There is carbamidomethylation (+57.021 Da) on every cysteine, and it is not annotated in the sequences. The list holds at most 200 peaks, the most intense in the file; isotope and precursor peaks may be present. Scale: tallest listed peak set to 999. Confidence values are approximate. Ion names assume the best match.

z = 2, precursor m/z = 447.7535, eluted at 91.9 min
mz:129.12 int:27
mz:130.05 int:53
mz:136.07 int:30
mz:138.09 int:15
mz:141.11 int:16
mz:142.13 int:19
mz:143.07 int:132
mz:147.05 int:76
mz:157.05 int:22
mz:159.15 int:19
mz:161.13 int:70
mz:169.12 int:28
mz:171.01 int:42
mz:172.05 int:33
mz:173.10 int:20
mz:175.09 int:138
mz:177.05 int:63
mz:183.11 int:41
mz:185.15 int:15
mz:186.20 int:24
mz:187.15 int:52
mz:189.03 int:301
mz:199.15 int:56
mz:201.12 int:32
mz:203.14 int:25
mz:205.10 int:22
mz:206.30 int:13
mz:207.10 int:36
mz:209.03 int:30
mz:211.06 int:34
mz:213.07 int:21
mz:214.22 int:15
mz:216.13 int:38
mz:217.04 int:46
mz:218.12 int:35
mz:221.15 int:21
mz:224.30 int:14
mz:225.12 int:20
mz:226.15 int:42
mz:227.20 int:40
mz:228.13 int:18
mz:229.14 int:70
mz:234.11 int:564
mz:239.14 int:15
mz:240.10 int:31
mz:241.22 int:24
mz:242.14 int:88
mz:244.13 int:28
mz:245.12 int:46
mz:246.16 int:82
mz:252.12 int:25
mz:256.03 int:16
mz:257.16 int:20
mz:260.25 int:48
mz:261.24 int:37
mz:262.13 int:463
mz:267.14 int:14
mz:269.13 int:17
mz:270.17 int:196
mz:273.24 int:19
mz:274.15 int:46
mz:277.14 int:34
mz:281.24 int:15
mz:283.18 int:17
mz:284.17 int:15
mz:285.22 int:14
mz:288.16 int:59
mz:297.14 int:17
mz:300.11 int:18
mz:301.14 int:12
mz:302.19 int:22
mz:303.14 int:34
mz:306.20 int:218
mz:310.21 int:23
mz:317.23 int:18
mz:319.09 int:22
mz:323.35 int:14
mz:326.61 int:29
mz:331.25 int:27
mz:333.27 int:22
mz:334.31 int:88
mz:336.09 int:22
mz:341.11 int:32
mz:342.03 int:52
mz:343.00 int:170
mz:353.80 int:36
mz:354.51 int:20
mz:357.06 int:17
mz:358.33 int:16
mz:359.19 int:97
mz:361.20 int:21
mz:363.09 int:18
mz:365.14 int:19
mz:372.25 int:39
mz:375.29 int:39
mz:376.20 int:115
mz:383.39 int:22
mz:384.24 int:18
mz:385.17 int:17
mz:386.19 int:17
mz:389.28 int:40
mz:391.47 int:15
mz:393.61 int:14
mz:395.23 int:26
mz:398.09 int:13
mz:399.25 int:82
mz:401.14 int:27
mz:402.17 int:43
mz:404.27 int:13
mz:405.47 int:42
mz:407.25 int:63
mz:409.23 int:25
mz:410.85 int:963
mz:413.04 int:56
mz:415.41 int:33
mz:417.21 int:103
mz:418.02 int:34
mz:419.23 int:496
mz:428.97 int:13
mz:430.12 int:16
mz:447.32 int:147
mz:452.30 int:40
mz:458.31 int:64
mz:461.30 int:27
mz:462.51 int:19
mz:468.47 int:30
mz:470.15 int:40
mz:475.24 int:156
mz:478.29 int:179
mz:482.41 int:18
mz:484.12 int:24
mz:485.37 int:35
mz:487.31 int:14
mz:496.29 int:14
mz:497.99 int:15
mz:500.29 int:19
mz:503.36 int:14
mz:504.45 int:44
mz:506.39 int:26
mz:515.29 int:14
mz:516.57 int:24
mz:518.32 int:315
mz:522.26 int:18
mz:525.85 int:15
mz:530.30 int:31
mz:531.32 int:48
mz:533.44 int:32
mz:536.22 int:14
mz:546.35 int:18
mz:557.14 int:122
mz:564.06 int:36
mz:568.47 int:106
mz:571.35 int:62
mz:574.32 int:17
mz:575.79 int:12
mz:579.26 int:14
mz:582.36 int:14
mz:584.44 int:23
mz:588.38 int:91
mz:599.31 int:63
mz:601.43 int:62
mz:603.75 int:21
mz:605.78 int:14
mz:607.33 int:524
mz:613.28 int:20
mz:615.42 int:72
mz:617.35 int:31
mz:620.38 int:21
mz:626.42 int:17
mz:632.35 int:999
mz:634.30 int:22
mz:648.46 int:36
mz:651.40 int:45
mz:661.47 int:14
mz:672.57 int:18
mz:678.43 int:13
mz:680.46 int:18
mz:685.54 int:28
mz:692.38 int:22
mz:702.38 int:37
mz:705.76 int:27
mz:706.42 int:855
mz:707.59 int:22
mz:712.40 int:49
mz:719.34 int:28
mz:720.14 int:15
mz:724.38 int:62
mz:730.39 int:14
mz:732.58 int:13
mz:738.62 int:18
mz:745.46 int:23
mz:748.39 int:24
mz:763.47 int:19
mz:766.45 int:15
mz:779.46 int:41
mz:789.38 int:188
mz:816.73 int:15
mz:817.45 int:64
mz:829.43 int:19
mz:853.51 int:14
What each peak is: 147.05 y1 +K, 407.25 y3 +FL, 478.29 y4 +A, 607.33 y5 +E, 706.42 y6 +V, 189.03 b2 +ST, 288.16 b3 +V, 417.21 b4 +E, 748.39 b7 +AFL, 242.14 y2-H2O, 789.38 y7-H2O, 270.17 b3-H2O, 399.25 b4-H2O, 161.13 a2, 418.02 b4+i, 707.59 y6+i
Sequences that fit:
- STVEAFLK (very strong)
Mods: none | Monoisotopic mass: 893.4858 Da | Precursor error: +7.4 ppm | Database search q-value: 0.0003 | Precursor neutral mass: 893.492 Da

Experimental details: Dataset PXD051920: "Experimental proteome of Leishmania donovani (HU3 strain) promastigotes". Sample source (organism): Leishmania donovani. The proteins were cleaved with trypsin. Acquisition instrument: LTQ Orbitrap Velos. Fragment tolerance: 0.5 m/z.